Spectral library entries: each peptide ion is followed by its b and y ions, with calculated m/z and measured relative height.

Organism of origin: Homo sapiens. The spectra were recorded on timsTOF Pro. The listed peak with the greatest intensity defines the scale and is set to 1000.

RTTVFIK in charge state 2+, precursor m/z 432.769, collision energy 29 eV
260.197:278 = y2,359.204:433 = b3,458.272:909 = b4,605.341:1000 = b5,718.425:604 = b6

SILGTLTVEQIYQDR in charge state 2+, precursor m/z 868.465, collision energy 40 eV
314.207:831 = b3,371.229:924 = b4,418.204:661 = y3,472.277:368 = b5,581.268:749 = y4
585.361:690 = b6,686.408:579 = b7,694.352:702 = y5,822.410:655 = y6,914.519:304 = b9
951.453:719 = y7,1050.521:339 = y8,1151.569:1000 = y9,1155.662:468 = b11,1264.653:438 = y10
1365.701:246 = y11,1422.722:345 = y12,1535.806:462 = y13

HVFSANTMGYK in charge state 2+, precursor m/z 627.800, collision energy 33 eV
656.315:1000 = b6,713.329:420 = y6,757.363:283 = b7,1018.466:536 = y9,1117.535:442 = y10